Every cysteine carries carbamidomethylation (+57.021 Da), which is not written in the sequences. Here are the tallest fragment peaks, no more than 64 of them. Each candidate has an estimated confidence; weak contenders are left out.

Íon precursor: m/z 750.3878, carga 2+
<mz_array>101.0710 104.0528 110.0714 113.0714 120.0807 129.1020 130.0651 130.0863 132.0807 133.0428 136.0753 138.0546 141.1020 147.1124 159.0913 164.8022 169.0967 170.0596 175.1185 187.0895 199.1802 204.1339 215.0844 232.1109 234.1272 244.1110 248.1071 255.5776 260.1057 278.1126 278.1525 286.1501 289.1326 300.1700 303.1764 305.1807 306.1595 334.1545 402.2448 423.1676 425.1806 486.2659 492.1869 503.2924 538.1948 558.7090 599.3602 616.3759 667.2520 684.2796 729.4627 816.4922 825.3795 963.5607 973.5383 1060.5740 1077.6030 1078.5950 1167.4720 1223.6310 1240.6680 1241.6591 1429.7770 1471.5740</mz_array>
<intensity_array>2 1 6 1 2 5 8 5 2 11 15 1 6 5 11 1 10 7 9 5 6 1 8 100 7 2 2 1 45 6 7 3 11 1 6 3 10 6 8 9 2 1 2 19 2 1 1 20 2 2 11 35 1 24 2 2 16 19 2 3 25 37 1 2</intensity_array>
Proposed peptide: CVYNFSILTVQR
Certainty: 0.99
PTMs: only the fixed ones | Chemical formula: C67H106N18O19S | Matched intensity: 64% | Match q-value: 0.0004 | Source protein: Lipocalin/cytosolic fatty-acid binding domain-containing protein (LOC100050100, A0A9L0RPN5) | Location: 90-101
Fragment matches: a2 at 232.11; b2 at 260.11; y7 at 816.49; y10 at 1240.67; y8 at 963.56; y5 at 616.38; y4 at 503.29; y9 at 1077.60; imm. Y at 136.08; y6 at 729.46; a1 at 133.04; b3 at 423.17; y1 at 175.12; y3 at 402.24; y2 at 303.18; int. YN at 278.11; y2-NH3 at 286.15; y10-NH3 at 1223.63; imm. F at 120.08; int. YNF at 425.18; y9-NH3 at 1060.57; b5 at 684.28; imm. Q at 101.07; b5-NH3 at 667.25; y4-NH3 at 486.27

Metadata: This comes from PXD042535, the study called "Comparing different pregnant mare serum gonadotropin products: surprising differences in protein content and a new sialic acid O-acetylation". Taxonomy: Equus caballus. The sample: material: pregnant mare serum gonadotropin product; product: company D. Peptides were generated by digestion with trypsin. Instrument | Q Exactive.